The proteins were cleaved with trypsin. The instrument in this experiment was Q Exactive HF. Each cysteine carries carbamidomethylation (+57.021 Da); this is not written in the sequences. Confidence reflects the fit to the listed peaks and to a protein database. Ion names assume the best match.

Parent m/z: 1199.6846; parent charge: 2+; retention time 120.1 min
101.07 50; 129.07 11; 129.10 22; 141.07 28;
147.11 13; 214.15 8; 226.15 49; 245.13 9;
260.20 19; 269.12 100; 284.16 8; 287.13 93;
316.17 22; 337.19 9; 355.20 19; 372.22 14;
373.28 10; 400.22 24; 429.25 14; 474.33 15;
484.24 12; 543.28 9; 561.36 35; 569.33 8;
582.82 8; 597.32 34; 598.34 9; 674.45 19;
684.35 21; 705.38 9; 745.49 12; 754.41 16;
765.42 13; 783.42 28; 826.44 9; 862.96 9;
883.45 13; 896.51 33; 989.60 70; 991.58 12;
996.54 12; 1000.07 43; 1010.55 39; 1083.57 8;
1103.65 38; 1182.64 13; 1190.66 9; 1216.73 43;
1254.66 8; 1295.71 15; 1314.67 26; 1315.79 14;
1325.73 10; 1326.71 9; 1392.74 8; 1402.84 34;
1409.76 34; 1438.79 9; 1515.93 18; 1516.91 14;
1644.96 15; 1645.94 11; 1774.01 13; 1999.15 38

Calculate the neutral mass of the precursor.
Take the m/z, subtract 1.00728, multiply what remains by 2, and you get 2397.355 Da.

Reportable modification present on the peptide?
The answer is no.

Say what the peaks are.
[(147.11, "y1"), (260.20, "y2"), (373.28, "y3"), (474.33, "y4"), (561.36, "y5"), (674.45, "y6"), (989.60, "y9"), (1103.65, "y10"), (1216.73, "y11"), (1315.79, "y12"), (1402.84, "y13"), (1644.96, "y15"), (1774.01, "y16"), (1999.15, "y18"), (1000.07, "y18^2"), (287.13, "b3"), (400.22, "b4"), (754.41, "b7"), (883.45, "b8"), (996.54, "b9"), (1083.57, "b10"), (1182.64, "b11"), (1295.71, "b12"), (1409.76, "b13"), (705.38, "b13^2"), (862.96, "b16^2"), (129.10, "y1-18"), (141.07, "b2-18"), (269.12, "b3-18"), (582.82, "b11-18^2"), (1392.74, "b13-17"), (372.22, "a4"), (226.15, "int. PK"), (245.13, "int. PF"), (316.17, "int. PFA"), (337.19, "int. PKE-18"), (355.20, "int. PKE"), (429.25, "int. PFAL"), (484.24, "int. PKEE"), (597.32, "int. PKEEL"), (684.35, "int. PKEELS"), (101.07, "Imm-Q")]

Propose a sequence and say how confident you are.
GTQIPKEELSVLNPFALSTLIK [0.99]

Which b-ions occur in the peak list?
b3, b4, b7, b8, b9, b10, b11, b12, b13 and b16.